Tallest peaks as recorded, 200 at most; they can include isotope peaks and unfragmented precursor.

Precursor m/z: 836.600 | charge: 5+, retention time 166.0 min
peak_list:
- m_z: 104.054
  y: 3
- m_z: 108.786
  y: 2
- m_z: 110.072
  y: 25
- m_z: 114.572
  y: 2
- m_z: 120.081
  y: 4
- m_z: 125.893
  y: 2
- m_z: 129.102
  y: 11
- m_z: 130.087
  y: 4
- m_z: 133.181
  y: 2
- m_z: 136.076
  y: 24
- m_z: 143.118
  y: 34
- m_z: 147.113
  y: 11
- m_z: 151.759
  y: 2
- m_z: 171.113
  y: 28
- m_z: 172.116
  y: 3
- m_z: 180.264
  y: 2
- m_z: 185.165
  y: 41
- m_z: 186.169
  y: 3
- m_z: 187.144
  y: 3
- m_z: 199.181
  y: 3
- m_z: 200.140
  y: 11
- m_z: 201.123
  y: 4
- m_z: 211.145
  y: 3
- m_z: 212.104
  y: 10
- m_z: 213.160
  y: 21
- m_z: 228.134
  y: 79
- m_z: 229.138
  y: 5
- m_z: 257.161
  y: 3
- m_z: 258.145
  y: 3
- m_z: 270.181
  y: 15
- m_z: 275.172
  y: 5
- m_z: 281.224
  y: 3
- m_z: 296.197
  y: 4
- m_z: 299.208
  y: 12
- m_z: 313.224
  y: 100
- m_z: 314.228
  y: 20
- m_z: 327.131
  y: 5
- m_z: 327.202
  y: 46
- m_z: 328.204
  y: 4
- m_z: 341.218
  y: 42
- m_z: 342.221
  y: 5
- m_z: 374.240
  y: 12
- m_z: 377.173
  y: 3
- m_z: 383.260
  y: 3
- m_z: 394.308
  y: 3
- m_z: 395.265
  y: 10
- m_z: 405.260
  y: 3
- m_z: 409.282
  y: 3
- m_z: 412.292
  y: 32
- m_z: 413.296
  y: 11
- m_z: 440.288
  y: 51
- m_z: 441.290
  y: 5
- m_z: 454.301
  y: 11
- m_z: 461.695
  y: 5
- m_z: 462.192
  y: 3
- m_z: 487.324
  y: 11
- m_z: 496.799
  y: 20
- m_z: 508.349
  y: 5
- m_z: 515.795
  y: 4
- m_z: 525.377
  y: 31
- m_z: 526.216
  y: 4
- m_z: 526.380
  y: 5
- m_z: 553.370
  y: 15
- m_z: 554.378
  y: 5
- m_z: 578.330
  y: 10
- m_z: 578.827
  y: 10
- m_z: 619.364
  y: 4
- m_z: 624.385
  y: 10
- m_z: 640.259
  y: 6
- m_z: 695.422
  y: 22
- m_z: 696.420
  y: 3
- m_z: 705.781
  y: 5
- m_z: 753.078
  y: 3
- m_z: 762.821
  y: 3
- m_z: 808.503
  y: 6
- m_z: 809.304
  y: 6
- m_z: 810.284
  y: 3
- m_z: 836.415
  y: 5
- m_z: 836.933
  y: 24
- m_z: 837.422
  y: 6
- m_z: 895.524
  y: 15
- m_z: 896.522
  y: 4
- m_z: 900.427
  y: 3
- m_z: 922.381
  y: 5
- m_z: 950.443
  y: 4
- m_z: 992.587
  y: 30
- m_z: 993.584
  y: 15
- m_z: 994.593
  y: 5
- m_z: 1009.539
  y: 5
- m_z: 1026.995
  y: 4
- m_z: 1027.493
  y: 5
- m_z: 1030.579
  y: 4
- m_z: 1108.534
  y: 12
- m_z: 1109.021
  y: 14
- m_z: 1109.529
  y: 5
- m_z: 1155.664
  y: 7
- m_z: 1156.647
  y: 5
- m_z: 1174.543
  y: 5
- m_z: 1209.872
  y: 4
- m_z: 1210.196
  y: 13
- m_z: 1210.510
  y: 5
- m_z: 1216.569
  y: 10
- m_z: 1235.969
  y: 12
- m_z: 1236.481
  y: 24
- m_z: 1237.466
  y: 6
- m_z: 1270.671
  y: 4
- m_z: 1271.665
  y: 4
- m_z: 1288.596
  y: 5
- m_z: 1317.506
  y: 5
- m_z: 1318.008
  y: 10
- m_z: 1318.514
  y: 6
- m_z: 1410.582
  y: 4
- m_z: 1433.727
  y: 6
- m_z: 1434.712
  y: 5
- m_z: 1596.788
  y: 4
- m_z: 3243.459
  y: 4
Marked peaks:
147.113	y1
275.172	y2
374.240	y3
487.324	y4
624.385	y5
695.422	y6
808.503	y7
992.587	y9
496.799	y9++
1155.664	y10
578.330	y10++
1270.671	y11
1433.727	y12
1596.788	y13
1026.995	y17++
1108.534	y18++
171.113	b2
228.134	b3
341.218	b4
440.288	b5
553.370	b6
129.102	y1-H2O
130.087	y1-NH3
257.161	y2-H2O
258.145	y2-NH3
143.118	a2
200.140	a3
313.224	a4
412.292	a5
525.377	a6
185.165	internal IV-CO
201.123	internal SI
211.145	internal LP
212.104	internal PN
213.160	internal IV
270.181	internal GIV
327.131	internal PND
327.202	internal GGIV
104.054	immonium M
110.072	immonium H
136.076	immonium Y
172.116	b2 isotope
186.169	internal IV-CO isotope
229.138	b3 isotope
314.228	a4 isotope
328.204	internal GGIV isotope
342.221	b4 isotope
413.296	a5 isotope
441.290	b5 isotope
526.380	a6 isotope
554.378	b6 isotope
578.827	y10++ isotope
696.420	y6 isotope
993.584	y9 isotope
994.593	y9 2nd isotope
1027.493	y17++ isotope
1271.665	y11 isotope
Assignment: LGGIVLPNDGQC(cam)HLENNMYTMSHYYDYPSIAHLVQK isolated at M+1
P(correct): 80%
Other possibilities: LGGIVLPNDGQC(cam)HLEN(deam)NMYTMSHYYDYPSIAHLVQK, probability 5%
Protein match: Integrin beta-1 (ITGB1, P05556)
Observed mass: 4177.964 Da (M+1 peak)

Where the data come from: The specimen is from Homo sapiens. Sample details: strain: MCF7; material: cell line. Protease used: trypsin. Acquired with HCD fragmentation.